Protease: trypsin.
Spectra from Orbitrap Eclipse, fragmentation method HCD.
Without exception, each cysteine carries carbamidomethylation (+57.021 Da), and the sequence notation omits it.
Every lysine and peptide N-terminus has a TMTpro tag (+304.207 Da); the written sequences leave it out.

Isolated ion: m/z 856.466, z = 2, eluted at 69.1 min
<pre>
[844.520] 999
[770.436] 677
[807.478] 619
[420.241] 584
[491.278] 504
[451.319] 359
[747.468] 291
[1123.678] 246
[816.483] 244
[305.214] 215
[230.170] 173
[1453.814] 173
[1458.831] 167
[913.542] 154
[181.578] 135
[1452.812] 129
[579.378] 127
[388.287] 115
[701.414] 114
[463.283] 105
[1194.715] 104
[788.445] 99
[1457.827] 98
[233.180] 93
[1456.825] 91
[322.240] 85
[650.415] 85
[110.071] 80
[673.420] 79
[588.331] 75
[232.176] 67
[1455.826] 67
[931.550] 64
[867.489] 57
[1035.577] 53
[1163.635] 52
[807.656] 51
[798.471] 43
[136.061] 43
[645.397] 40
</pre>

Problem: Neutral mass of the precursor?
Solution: 1710.917 Da, found by subtracting 1.00728 from the m/z and multiplying the difference by 2.

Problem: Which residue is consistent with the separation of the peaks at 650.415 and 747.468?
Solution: They sit 97.053 apart, and that matches proline (P) (residue mass 97.053).

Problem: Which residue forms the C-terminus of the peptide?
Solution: That is lysine (K).

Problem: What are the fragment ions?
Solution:
- cleaved tag, 305.214
- b1, 420.241
- y1, 451.319
- a2, 463.283
- b2, 491.278
- y2, 579.378
- b3, 588.331
- y3, 650.415
- a4, 673.420
- b4, 701.414
- y4, 747.468
- b5-H3PO4, 770.436
- p-H3PO4++, 807.478
- y5, 844.520
- b6-H3PO4, 867.489
- y6-H3PO4, 913.542
- b8-H3PO4, 1035.577
- y8-H3PO4, 1123.678
- b9-H3PO4, 1163.635
- y9-H3PO4, 1194.715

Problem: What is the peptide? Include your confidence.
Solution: DAPIS(+79.97)PPAQK, 0.99

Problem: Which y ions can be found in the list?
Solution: y1, y2, y3, y4 and y5.

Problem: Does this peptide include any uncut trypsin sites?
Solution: No, none.

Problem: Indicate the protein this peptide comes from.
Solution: Rho GTPase-activating protein 25 (Arhgap25, Q8BYW1), residues 359 to 368.

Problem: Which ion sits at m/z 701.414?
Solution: What appears at m/z 701.414 is b4, namely the first 4 residues (DAPI), charge 1+.